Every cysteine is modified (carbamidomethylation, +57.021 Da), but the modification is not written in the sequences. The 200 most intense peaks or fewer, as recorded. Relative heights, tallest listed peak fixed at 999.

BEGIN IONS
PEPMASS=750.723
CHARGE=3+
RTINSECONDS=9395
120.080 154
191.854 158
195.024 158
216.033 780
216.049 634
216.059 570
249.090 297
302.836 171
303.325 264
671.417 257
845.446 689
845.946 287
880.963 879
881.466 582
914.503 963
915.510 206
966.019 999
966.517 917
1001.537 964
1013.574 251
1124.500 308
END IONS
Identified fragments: y20++ 966.019; y21++ 1001.537; y9 914.503; y20++ M+1 966.517; y18++ 880.963; y17++ 845.446; y18++ M+1 881.466; b12 1124.500; b2 249.090; y17++ M+1 845.946; y7 671.417; y10 1013.574; y9 M+1 915.510
Interpretation: M[+15.9949]TAGLAGADLANIVNEAALLAGR, carrying a sodium ion in place of a proton (+21.982 Da) at an undetermined site (confidence 0.40)
Observed mass: 2249.147 Da

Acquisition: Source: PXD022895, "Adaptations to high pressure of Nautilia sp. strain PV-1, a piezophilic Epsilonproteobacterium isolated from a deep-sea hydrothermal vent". Organism of origin: Nautilia sp. PV-1. Recorded for this sample: strain: PV-1; material: cells; genome: NZ_CP026530. Proteins were digested with trypsin. Tandem mass spectra were obtained on Q Exactive HF.